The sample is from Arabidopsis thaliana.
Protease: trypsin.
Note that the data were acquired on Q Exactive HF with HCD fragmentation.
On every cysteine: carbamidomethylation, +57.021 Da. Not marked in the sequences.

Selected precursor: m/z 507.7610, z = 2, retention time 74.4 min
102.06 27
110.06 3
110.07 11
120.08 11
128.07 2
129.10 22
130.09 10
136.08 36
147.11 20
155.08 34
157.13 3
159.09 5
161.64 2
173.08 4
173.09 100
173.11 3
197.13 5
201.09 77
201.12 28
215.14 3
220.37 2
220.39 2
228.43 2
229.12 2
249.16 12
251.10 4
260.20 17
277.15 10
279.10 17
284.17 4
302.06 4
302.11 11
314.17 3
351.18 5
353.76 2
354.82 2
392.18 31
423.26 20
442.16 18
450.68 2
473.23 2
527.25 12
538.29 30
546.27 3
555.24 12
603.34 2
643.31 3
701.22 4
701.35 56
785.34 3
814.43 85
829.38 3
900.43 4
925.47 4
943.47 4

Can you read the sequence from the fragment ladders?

From precursor m/z 507.7610 and charge 2+, the neutral mass comes to 1013.507 Da.

The y ions, taken from the C-terminus, build up from water plus a proton (19.018):
y1 147.11: +128.09 = K
y2 260.20: +113.09 = L/I
y3 423.26: +163.06 = Y
y4 538.29: +115.03 = D
y5 701.35: +163.06 = Y
y6 814.43: +113.08 = L/I
y7 943.47: +129.04 = a mass that would fit E
Mass difference, last y ion to MH+: 71.04 = A

b series | from N-terminus | start H+ (1.007):
b2 201.09: +200.08 = perhaps A + E (order unknown)
b3 314.17: +113.08 = L/I

Partial sequence: A[129.04]LYDYLK. Mass does not tell L from I, so L stands for either.

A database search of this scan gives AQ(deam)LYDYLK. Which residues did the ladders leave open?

The gap of 129.04 is Q(deam), calculated 129.043.
The whole peptide comes to 1013.507 Da, against 1013.507 measured.

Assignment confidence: near certain
Explained peaks:
147.11: y1 +K
260.20: y2 +L
423.26: y3 +Y
538.29: y4 +D
701.35: y5 +Y
351.18: y5^2
814.43: y6 +L
943.47: y7 +Q(deam)
201.09: b2 +AQ(deam)
314.17: b3 +L
129.10: y1-18
130.09: y1-17
925.47: y7-18
173.09: a2
249.16: int. LY-28
251.10: int. YD-28
277.15: int. LY
279.10: int. YD
392.18: int. LYD
442.16: int. YDY
555.24: int. LYDY
136.08: immonium Y